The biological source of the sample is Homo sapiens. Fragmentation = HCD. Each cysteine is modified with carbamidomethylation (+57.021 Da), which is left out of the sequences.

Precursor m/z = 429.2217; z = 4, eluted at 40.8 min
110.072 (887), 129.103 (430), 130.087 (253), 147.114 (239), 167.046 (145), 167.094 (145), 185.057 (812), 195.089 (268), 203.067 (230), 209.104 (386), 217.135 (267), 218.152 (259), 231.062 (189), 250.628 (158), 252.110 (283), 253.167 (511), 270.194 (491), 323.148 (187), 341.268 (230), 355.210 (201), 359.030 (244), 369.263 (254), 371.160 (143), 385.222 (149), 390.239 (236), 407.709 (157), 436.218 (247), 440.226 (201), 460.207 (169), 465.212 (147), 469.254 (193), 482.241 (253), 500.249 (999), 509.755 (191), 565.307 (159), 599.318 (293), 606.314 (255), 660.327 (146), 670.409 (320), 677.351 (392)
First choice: DDIRVPFGHAHNHAK
Certainty: 99%
Modifications: none
Monoisotopic mass: 1712.8495 Da
Precursor mass error: +4.8 ppm
Intensity explained: 71%
Cleavages seen: 12 of 14
From protein: Armadillo repeat-containing protein 6 (ARMC6, Q6NXE6)
Observed mass: 1712.858 Da
Peak annotations:
m/z 110.072: imm. H
m/z 129.103: y1-H2O
m/z 130.087: y1-NH3
m/z 147.114: y1
m/z 167.094: int GH-CO
m/z 195.089: int GH
m/z 203.067: a2
m/z 209.104: int HA
m/z 218.152: y2
m/z 231.062: b2
m/z 250.628: b4 2+
m/z 252.110: int HN
m/z 270.194: int IR
m/z 323.148: int AHN
m/z 355.210: y3
m/z 369.263: int IRV
m/z 385.222: int DIR
m/z 407.709: y7 2+
m/z 436.218: y8 2+
m/z 460.207: int HAHN
m/z 469.254: y4
m/z 482.241: b4-H2O
m/z 500.249: b4
m/z 509.755: y9 2+
m/z 599.318: b5
m/z 606.314: y5
m/z 660.327: y6-NH3
m/z 677.351: y6